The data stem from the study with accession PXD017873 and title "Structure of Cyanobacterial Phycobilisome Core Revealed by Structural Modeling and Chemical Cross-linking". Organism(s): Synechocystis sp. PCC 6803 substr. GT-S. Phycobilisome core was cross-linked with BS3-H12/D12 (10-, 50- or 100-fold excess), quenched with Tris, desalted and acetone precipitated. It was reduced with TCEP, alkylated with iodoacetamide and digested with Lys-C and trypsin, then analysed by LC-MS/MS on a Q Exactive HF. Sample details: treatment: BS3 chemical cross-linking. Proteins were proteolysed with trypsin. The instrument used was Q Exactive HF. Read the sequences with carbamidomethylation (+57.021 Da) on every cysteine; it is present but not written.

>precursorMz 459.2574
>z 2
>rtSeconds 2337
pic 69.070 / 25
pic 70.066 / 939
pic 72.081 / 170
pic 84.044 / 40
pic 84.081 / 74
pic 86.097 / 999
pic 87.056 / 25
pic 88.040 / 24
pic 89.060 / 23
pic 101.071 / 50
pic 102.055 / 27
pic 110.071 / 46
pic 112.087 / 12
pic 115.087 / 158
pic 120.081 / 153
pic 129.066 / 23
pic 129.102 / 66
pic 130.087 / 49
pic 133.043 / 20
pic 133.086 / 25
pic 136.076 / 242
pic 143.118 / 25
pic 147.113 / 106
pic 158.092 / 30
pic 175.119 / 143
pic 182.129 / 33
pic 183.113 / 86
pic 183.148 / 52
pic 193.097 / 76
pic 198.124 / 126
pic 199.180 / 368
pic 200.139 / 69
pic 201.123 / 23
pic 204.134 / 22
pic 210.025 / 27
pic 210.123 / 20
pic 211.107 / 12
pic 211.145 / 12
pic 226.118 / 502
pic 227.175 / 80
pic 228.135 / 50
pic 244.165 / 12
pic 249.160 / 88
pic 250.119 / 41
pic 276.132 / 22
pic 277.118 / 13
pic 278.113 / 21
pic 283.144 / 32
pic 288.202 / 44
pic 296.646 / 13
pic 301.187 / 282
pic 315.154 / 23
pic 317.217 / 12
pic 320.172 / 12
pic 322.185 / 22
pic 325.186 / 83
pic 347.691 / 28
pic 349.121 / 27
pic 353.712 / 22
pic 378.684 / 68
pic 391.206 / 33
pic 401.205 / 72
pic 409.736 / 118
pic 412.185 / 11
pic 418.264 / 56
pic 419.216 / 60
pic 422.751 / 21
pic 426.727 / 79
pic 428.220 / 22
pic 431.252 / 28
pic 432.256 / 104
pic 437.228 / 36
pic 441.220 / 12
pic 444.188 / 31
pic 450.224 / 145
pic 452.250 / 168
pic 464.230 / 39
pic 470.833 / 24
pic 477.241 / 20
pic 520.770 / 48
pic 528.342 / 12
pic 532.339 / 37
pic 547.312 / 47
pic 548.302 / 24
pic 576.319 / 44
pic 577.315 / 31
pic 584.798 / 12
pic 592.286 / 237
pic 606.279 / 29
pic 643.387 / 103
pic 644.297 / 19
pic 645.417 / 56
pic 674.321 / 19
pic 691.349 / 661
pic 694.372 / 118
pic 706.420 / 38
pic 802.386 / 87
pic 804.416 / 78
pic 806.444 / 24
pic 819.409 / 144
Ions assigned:
mz,ion
147.113,y1 +K
204.134,y2 +G
301.187,y3 +P
576.319,y5 +FQ
227.175,b2 +II
129.102,y1-H2O
130.087,y1-NH3
674.321,y6-NH3
199.180,a2
198.124,int. QP-CO
226.118,int. QP
276.132,int. FQ
70.066,Imm-P
84.044,Imm-Q-NH3
84.081,Imm-K-NH3
86.097,Imm-L/I
88.040,Imm-D
101.071,Imm-Q
120.081,Imm-F
Peptide call: IIDFQPGK
Estimated probability: 0.99
Share of listed intensity explained: 45%; Bond coverage: 5 of 7; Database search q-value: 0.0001; From protein: 3-hydroxyacyl-[acyl-carrier-protein] dehydratase FabZ (fabZ, P73848); Precursor neutral mass: 916.500 Da; Order taken from the database: F4-Q5